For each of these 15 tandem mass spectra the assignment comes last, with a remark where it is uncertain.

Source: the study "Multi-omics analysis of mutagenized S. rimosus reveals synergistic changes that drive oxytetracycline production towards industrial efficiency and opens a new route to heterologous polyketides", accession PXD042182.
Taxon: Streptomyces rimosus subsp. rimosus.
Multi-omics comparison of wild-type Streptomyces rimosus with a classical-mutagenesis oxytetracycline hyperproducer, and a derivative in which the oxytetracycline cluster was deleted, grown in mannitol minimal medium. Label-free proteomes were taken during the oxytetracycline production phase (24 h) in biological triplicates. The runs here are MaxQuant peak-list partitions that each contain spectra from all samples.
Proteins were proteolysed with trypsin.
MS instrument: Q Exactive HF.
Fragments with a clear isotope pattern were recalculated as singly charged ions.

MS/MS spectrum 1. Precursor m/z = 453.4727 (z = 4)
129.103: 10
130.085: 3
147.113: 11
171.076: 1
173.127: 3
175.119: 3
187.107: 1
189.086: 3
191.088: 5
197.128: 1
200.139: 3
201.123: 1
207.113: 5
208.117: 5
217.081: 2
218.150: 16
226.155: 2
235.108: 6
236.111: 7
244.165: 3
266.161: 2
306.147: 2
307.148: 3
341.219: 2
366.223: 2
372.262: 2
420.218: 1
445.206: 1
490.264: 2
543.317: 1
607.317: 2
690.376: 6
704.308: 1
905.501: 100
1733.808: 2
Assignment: unknown

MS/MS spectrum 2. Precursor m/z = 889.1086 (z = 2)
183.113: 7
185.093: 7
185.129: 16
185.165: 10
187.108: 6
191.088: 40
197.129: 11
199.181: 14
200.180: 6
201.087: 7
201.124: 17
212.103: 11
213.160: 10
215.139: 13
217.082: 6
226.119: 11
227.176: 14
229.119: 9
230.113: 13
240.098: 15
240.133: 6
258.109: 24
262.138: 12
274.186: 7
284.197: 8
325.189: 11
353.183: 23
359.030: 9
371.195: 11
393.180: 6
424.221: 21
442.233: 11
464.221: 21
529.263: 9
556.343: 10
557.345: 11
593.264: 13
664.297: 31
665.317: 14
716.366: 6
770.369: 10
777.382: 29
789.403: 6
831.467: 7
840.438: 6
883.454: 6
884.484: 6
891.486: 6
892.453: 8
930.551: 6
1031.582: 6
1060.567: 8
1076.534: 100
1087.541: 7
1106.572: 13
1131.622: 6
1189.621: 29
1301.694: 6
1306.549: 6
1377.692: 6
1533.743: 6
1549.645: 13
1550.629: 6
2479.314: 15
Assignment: no confident match

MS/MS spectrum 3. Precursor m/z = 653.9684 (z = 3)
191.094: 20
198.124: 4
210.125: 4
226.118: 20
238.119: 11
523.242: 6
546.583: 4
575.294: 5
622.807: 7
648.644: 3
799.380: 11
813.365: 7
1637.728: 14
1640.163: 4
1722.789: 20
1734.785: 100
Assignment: not identified

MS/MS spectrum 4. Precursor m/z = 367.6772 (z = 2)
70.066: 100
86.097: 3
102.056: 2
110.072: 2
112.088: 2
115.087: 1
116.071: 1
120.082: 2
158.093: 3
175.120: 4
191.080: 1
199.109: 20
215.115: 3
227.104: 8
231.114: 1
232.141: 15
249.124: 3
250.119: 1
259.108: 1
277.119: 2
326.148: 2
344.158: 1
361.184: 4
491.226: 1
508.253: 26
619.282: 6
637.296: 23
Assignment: not identified

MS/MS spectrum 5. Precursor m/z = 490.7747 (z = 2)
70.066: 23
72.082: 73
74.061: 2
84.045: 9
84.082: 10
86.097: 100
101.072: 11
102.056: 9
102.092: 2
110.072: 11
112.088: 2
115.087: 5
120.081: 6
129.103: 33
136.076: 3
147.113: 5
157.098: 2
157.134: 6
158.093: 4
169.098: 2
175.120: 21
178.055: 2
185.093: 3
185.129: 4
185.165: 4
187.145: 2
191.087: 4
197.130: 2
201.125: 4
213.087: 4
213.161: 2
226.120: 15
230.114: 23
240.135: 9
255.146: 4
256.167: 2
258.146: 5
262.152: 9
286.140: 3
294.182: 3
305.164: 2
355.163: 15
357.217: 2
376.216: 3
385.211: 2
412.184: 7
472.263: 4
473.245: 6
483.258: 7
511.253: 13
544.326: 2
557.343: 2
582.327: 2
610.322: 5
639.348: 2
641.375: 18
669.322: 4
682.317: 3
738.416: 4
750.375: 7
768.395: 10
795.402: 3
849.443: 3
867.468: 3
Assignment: no reliable match

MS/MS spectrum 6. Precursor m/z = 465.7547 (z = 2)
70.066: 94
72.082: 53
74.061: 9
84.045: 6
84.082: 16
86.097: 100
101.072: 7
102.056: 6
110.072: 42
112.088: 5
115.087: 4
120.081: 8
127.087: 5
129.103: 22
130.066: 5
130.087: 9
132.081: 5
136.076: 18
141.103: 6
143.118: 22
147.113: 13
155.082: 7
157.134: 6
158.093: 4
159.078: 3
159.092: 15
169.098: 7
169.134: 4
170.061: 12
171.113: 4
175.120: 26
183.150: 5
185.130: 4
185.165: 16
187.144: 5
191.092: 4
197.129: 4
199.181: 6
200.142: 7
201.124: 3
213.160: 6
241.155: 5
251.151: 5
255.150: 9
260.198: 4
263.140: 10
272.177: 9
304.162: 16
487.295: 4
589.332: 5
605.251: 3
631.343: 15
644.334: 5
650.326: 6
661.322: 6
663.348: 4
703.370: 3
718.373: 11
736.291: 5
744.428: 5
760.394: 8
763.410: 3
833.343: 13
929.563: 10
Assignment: WLAEQGVK
How sure: low, 50%
Competing matches: something else [low, 50%]
Explained peaks: 72.082 is immonium V, 84.045 is immonium E-H2O, 84.082 is immonium K-NH3, 86.097 is immonium L/I, 101.072 is immonium Q, 102.056 is immonium E, 129.103 is y1-H2O, 130.087 is y1-NH3, 147.113 is y1, 159.092 is immonium W, 272.177 is a2, 631.343 is y6, 744.428 is y7

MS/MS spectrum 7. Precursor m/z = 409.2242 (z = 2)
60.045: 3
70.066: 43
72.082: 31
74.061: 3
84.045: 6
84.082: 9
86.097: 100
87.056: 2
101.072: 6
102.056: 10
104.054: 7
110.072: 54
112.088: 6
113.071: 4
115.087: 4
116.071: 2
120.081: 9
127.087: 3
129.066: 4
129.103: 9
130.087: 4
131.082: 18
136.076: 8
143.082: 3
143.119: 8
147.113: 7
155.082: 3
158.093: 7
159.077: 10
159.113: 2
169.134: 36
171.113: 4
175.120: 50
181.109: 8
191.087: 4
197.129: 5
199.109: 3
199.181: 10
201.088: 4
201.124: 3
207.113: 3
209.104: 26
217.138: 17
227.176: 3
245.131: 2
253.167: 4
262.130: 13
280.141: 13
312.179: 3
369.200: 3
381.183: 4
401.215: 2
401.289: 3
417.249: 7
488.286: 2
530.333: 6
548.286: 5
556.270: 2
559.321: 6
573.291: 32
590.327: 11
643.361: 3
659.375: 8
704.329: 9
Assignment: SAELLER
How sure: low, 40%
Competing matches: something else [low, 60%]
Explained peaks: 60.045 is a1, 84.045 is immonium E-H2O, 86.097 is immonium L/I, 102.056 is immonium E, 112.088 is immonium R-NH3, 131.082 is a2, 158.093 is y1-NH3, 159.077 is b2, 175.120 is y1, 417.249 is y3, 530.333 is y4, 659.375 is y5

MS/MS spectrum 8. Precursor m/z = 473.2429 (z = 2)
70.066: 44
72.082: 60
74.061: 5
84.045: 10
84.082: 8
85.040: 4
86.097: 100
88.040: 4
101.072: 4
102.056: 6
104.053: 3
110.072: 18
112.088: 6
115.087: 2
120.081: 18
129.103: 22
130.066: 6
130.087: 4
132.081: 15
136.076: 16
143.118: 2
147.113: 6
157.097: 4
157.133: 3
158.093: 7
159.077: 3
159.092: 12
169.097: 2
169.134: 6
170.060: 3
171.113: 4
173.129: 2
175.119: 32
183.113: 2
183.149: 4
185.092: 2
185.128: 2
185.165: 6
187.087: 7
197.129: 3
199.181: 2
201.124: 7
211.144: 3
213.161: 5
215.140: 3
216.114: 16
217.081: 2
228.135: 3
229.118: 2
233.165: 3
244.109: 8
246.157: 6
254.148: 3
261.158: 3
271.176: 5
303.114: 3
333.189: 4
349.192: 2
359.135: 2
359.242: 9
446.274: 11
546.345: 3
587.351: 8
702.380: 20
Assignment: unassigned

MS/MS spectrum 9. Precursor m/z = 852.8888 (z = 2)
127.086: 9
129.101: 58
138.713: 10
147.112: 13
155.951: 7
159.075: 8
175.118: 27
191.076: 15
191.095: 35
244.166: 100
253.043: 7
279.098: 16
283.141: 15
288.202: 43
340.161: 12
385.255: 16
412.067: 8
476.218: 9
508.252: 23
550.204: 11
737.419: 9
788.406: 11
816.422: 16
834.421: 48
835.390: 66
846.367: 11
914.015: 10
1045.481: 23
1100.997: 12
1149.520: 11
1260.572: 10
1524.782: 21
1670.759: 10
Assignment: unknown

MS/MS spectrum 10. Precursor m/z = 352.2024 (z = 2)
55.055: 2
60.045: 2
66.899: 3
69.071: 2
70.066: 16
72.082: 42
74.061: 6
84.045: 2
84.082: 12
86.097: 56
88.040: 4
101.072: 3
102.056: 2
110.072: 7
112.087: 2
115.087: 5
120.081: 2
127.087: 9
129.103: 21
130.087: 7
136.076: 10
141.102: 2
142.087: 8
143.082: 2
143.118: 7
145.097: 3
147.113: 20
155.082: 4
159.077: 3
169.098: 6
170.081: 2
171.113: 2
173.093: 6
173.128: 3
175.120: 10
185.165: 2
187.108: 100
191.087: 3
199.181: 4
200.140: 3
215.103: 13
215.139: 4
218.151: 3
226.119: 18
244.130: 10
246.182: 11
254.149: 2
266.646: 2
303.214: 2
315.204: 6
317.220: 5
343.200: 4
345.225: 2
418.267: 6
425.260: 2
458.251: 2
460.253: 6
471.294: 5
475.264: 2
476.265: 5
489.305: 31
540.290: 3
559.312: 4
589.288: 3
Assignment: DVATAVK
How sure: high, 90%
Explained peaks: 72.082 is immonium V, 74.061 is immonium T, 84.082 is immonium K-NH3, 88.040 is a1, 129.103 is y1-H2O, 130.087 is y1-NH3, 143.118 is VA-CO internal, 145.097 is AT-CO internal, 147.113 is y1, 155.082 is AT-H2O internal, 171.113 is VA internal, 173.093 is AT internal, 187.108 is a2, 215.103 is b2, 226.119 is ATA-H2O internal, 244.130 is ATA internal, 246.182 is y2, 317.220 is y3, 343.200 is precursor-H2O 2+, 418.267 is y4, 471.294 is y5-H2O, 489.305 is y5

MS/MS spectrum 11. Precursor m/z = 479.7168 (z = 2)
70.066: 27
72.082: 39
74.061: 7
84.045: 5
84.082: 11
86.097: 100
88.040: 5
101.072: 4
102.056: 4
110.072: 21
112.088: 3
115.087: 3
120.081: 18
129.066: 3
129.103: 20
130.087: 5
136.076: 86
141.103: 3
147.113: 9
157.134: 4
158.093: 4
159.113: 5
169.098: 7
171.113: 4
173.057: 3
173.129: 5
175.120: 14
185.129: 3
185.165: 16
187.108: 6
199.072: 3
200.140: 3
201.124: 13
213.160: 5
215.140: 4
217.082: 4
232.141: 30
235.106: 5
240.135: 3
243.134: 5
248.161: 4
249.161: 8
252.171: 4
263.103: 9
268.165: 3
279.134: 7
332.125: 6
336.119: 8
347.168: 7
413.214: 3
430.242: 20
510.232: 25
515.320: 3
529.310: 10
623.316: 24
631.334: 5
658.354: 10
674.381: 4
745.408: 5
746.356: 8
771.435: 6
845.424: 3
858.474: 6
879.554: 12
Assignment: DGYLYDGR
How sure: high, 85%
Competing matches: something else [very low, 15%]
Explained peaks: 86.097 is immonium L/I, 88.040 is a1, 112.088 is immonium R-NH3, 136.076 is immonium Y, 158.093 is y1-NH3, 173.057 is b2, 175.120 is y1, 232.141 is y2, 336.119 is b3, 347.168 is y3, 510.232 is y4, 623.316 is y5

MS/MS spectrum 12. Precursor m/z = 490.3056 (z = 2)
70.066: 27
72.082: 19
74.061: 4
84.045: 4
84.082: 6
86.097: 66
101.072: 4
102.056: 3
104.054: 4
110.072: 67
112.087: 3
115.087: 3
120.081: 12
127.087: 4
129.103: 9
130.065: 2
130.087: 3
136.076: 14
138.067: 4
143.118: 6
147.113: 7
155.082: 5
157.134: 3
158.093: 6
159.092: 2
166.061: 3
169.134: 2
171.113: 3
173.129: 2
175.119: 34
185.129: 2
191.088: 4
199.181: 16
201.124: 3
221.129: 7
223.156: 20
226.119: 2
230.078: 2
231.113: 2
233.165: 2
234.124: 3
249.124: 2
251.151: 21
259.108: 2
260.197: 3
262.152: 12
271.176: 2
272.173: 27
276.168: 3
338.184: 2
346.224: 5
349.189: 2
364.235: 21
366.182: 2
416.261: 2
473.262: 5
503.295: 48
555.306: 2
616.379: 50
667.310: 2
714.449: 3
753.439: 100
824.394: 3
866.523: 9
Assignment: LLHLAKER
How sure: moderate, 80%
Competing matches: something else [very low, 20%]
Explained peaks: 84.045 is immonium E-H2O, 84.082 is immonium K-NH3, 86.097 is immonium L/I, 102.056 is immonium E, 110.072 is immonium H, 112.087 is immonium R-NH3, 157.134 is LA-CO internal, 158.093 is y1-NH3, 175.119 is y1, 185.129 is LA internal, 199.181 is a2, 223.156 is LH-CO internal, 251.151 is LH internal, 346.224 is b3-H2O, 364.235 is b3, 503.295 is y4, 616.379 is y5, 753.439 is y6, 866.523 is y7

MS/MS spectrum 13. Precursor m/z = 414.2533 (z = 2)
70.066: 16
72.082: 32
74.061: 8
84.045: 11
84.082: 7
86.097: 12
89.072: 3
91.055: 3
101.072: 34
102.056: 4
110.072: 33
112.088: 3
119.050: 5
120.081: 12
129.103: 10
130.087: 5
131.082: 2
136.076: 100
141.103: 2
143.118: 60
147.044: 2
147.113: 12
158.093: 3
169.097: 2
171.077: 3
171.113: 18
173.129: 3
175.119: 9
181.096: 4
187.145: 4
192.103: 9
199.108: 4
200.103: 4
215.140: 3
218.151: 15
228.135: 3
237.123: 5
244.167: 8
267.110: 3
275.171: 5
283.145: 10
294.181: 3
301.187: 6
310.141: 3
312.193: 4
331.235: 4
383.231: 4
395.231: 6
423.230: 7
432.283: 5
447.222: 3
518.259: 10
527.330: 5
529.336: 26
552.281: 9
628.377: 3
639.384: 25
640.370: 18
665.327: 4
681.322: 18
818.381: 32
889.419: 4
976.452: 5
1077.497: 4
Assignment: AVQPTIAK
How sure: very high, 98%
Explained peaks: 70.066 is immonium P, 72.082 is immonium V, 74.061 is immonium T, 84.045 is immonium Q-NH3, 84.082 is immonium K-NH3, 86.097 is immonium L/I, 101.072 is immonium Q, 129.103 is y1-H2O, 130.087 is y1-NH3, 143.118 is a2, 147.113 is y1, 171.113 is b2, 218.151 is y2, 294.181 is PTI-H2O internal, 312.193 is PTI internal, 331.235 is y3, 383.231 is PTIA internal, 432.283 is y4, 529.336 is y5, 639.384 is y6-H2O, 640.370 is y6-NH3

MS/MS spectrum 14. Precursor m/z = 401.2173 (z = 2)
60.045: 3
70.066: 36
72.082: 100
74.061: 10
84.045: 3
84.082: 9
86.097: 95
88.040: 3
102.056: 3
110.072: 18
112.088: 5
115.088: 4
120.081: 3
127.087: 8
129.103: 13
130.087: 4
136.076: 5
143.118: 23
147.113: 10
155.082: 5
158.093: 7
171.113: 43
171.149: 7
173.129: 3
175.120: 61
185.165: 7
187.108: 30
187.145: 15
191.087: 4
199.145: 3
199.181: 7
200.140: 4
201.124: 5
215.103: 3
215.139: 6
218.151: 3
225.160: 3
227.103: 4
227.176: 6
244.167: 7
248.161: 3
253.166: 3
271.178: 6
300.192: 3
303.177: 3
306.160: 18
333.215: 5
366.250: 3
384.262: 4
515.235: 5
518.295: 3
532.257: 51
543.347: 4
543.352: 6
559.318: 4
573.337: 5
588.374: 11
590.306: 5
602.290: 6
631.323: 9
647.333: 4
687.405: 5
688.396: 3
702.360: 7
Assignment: VAVPEMR
How sure: moderate, 80%
Competing matches: something else [very low, 20%]
Explained peaks: 70.066 is immonium P, 72.082 is immonium V, 84.045 is immonium E-H2O, 102.056 is immonium E, 112.088 is immonium R-NH3, 143.118 is a2, 158.093 is y1-NH3, 171.113 is b2, 175.120 is y1, 227.103 is PE internal, 306.160 is y2, 532.257 is y4, 631.323 is y5, 702.360 is y6

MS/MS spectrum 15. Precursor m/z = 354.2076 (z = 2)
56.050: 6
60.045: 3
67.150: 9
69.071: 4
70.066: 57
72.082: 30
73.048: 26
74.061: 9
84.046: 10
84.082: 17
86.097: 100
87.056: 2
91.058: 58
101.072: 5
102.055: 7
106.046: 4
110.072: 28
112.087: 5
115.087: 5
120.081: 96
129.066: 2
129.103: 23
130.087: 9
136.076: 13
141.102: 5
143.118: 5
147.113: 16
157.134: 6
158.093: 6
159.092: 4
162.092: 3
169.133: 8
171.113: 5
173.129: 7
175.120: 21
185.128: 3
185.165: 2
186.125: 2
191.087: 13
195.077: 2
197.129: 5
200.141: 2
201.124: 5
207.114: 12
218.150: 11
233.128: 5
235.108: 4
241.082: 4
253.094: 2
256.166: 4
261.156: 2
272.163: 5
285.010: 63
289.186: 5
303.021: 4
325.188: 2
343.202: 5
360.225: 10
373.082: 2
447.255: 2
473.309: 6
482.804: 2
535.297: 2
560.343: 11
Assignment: FSIAAAK
How sure: high, 95%
Explained peaks: 60.045 is immonium S, 84.082 is immonium K-NH3, 86.097 is immonium L/I, 120.081 is immonium F, 129.103 is y1-H2O, 130.087 is y1-NH3, 147.113 is y1, 200.141 is y2-H2O, 201.124 is y2-NH3, 207.114 is a2, 218.150 is y2, 235.108 is b2, 256.166 is IAA internal, 272.163 is y3-NH3, 289.186 is y3, 343.202 is y4-NH3, 360.225 is y4, 473.309 is y5, 560.343 is y6